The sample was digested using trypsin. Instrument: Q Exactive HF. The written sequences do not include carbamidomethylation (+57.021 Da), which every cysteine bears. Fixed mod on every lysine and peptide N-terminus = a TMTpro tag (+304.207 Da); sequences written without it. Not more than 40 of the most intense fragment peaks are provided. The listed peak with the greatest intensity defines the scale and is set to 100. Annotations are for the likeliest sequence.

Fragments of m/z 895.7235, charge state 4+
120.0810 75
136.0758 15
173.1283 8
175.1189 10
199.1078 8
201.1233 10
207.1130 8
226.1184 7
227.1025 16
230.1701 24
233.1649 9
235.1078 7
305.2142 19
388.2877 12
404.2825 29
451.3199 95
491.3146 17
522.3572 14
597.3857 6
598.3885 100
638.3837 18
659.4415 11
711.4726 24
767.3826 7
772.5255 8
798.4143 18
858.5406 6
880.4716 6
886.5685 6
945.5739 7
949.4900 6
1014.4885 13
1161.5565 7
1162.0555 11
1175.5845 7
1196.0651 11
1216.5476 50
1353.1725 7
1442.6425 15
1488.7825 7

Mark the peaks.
{"451.32": "y1 +K", "598.39": "y2 +F", "711.47": "y3 +L", "858.54": "y4 +F", "945.57": "y5 +S", "404.28": "b1 +V", "491.31": "b2 +S", "638.38": "b3 +F", "798.41": "b4 +C", "1014.49": "b6 +TD", "1216.55": "b8 +SD", "1442.64": "b10 +PE", "1161.56": "b18²⁺", "1196.07": "b19-H2O²⁺", "173.13": "internal TV-CO", "199.11": "internal PE-CO", "201.12": "internal TV", "207.11": "internal SF-CO", "226.12": "internal PQ", "227.10": "internal PE", "235.11": "internal SF", "120.08": "imm F", "305.21": "intact tag", "1162.06": "b18²⁺ iso1"}

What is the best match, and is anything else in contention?
#1 VSFCTDSDPEPQGFHTVLSLLSFLFK [very high]